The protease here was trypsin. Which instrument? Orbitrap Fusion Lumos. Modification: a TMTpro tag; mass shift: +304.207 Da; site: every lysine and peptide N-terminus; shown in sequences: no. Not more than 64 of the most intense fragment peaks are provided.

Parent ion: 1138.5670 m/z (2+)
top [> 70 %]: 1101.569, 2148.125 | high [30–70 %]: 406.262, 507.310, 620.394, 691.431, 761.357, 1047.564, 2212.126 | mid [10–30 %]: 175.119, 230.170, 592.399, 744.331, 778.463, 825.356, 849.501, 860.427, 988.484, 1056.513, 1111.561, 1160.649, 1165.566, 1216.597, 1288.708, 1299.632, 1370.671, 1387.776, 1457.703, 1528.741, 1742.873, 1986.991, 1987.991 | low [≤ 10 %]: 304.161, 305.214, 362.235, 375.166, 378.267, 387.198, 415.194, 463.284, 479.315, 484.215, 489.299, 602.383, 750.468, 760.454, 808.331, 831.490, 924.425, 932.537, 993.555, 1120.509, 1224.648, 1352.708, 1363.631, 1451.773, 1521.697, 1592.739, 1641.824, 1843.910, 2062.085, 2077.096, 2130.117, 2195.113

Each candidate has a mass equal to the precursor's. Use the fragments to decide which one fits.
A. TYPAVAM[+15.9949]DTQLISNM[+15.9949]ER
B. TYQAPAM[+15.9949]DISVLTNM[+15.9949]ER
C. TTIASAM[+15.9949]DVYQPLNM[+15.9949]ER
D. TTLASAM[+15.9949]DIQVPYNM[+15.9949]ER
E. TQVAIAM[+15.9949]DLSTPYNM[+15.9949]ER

D, which is TTLASAM[+15.9949]DIQVPYNM[+15.9949]ER.

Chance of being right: 99%
Labelled peaks: {"y1": 175.12, "y2": 304.16, "whole tag": 305.21, "internal-PYN": 375.17, "a1": 378.27, "y3-CH4SO": 387.20, "b1": 406.26, "a2": 479.32, "b2-H2O": 489.30, "b2": 507.31, "a3": 592.40, "b3-H2O": 602.38, "b3": 620.39, "b4": 691.43, "a5": 750.47, "b5-H2O": 760.45, "y6-CH4SO": 761.36, "b5": 778.46, "y6-NH3": 808.33, "y6": 825.36, "b6-H2O": 831.49, "b6": 849.50, "y7-CH4SO": 860.43, "y7": 924.43, "b7-CH4SO": 932.54, "y8-CH4SO": 988.48, "b8-CH4SO": 1047.56, "y9-CH4SO": 1101.57, "b8": 1111.56, "b9-CH4SO": 1160.65, "y9": 1165.57, "y10-CH4SO": 1216.60, "b9": 1224.65, "b10-CH4SO": 1288.71, "b10": 1352.71, "y11-CH4SO": 1363.63, "b11-CH4SO": 1387.78, "b11": 1451.77, "y13-CH4SO": 1521.70, "y14-CH4SO": 1592.74}